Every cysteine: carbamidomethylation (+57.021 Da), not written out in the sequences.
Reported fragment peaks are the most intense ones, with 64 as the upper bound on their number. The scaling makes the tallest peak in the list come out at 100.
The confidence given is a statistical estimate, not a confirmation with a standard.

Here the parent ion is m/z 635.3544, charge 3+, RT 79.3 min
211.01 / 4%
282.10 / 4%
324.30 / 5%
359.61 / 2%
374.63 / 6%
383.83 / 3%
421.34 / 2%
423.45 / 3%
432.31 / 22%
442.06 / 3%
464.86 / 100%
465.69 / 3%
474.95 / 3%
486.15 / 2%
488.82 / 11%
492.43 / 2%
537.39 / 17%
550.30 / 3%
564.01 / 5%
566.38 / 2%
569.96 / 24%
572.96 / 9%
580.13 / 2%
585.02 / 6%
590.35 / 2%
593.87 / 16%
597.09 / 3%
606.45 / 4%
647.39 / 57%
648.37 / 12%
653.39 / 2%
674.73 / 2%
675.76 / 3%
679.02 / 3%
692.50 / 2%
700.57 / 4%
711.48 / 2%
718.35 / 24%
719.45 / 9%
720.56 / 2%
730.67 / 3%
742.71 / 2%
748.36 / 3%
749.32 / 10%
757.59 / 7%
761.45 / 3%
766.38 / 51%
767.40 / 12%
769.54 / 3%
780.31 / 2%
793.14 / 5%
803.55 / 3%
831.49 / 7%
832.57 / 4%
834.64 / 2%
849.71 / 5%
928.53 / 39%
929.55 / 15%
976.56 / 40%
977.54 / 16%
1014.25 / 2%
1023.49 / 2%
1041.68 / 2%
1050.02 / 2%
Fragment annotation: [(421.34, "y3"), (550.30, "y4"), (647.39, "y5"), (718.35, "y6"), (831.49, "y7"), (928.53, "y8"), (464.86, "y8 2+"), (1041.68, "y9"), (569.96, "y10 2+"), (566.38, "b4"), (653.39, "b5"), (766.38, "b6"), (432.31, "b7 2+"), (976.56, "b8"), (488.82, "b8 2+"), (537.39, "b9 2+"), (593.87, "b10 2+"), (748.36, "b6-H2O"), (749.32, "b6-NH3"), (648.37, "y5 13C"), (719.45, "y6 13C"), (767.40, "b6 13C"), (832.57, "y7 13C"), (929.55, "y8 13C"), (977.54, "b8 13C")]
Best match: RDFFSLPLPLAPEFVR
ID confidence: almost certain, 99%
Molecular formula: C92H138N22O22
Calculated monoisotopic mass: 1903.0356 Da
Mass error: +3.0 ppm
Share of listed intensity explained: 79%
Bonds covered: 10 of 15
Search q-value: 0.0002
Observed mass: 1903.041 Da

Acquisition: The study covers Mus musculus and Rattus norvegicus. Proteolytic enzyme: trypsin. Fragmentation technique: CID. Fragment masses are of low resolution, good to about 0.5 m/z.